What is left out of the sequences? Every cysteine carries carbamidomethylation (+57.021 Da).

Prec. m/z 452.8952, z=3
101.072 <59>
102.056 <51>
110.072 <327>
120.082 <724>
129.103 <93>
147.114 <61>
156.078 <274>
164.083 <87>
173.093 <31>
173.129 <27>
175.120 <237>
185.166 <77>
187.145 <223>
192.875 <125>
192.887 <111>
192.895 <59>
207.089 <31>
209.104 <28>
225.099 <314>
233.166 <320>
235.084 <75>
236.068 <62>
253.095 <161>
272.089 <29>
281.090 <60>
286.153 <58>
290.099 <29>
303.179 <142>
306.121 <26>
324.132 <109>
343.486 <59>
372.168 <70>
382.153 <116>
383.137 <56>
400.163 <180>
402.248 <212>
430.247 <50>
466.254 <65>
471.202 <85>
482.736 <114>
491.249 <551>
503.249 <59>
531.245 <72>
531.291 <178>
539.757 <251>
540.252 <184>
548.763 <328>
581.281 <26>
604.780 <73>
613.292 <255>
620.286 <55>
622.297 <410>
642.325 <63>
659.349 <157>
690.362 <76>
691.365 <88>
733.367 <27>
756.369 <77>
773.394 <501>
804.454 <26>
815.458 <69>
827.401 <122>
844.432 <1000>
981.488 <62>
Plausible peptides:
- LFN(deam)HANQEVQR: very strong
Chemical formula: C58H89N19O19
Calculated monoisotopic mass: 1355.6582 Da
Error: +4.1 ppm
Share of listed intensity explained: 75%
Cleavages seen: 10 of 10
Order not shown by the fragments: none
Peak labels: 175.12 -> y1; 303.18 -> y2; 402.25 -> y3; 531.29 -> y4; 659.35 -> y5; 773.39 -> y6; 844.43 -> y7; 981.49 -> y8; 491.25 -> y8^2+; 548.76 -> y9^2+; 622.30 -> y10^2+; 286.15 -> y2-17; 642.33 -> y5-17; 756.37 -> y6-17; 827.40 -> y7-17; 482.74 -> y8-17^2+; 539.76 -> y9-18^2+; 540.25 -> y9-17^2+; 613.29 -> y10-18^2+; 233.17 -> a2; 209.10 -> internal HA; 225.10 -> internal N(deam)H-28; 253.10 -> internal N(deam)H; 324.13 -> internal N(deam)HA; 400.16 -> internal FN(deam)H; 471.20 -> internal FN(deam)HA; 101.07 -> Imm-Q; 102.06 -> Imm-E; 110.07 -> Imm-H; 120.08 -> Imm-F

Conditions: Species sampled: Homo sapiens. Recorded for this sample: material: saliva; clinical group: healthy; fraction: 8. Enzyme: trypsin. Acquired with HCD fragmentation.